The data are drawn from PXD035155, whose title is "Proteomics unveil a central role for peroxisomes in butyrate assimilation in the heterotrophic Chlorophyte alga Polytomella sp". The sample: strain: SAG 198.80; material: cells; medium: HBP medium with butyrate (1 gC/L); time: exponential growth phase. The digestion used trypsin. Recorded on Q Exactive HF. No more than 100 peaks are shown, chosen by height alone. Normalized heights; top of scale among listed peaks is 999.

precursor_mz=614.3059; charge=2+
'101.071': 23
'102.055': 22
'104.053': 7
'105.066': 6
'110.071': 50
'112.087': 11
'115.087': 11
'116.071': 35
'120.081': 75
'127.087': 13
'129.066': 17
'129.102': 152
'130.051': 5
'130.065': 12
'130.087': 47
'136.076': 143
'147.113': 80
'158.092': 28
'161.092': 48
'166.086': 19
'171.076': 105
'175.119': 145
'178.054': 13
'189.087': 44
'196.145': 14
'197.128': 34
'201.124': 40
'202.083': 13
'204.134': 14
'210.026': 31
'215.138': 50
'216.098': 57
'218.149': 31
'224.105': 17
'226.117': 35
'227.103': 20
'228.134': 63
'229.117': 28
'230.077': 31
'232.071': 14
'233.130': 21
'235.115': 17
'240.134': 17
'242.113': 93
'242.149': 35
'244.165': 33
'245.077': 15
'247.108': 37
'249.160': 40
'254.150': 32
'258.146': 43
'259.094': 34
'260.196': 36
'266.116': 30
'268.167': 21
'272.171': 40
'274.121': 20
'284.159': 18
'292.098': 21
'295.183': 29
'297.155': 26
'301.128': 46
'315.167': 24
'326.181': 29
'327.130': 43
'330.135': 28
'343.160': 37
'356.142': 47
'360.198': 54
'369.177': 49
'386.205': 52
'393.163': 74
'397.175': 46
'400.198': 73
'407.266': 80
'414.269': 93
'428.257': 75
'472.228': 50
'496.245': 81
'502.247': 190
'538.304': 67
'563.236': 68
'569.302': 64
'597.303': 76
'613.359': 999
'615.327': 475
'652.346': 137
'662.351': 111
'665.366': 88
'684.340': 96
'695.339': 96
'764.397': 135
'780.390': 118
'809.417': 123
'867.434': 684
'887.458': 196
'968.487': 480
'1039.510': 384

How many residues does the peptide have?
Number of residues: 11.

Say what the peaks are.
147.113 y1 | 260.196 y2 | 407.266 y3 | 538.304 y4 | 652.346 y5 | 780.390 y6 | 867.434 y7 | 968.487 y8 | 1039.510 y9 | 189.087 b2 | 129.102 y1-H2O | 130.087 y1-NH3 | 171.076 b2-H2O | 242.113 b3-H2O | 343.160 b4-H2O | 161.092 a2 | 101.071 Imm-Q | 104.053 Imm-M | 120.081 Imm-F

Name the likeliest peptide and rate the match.
STATSQNMFLK
P(correct): 99%

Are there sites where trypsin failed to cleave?
It has none.

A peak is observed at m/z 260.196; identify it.
For m/z 260.196, the assignment is y2: the last 2 residues (LK), charge 1+.

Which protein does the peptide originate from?
PFU domain-containing protein (PPAR00522_LOCUS17306, A0A7S0VAT8, Polytomella parva), residues 537 to 547.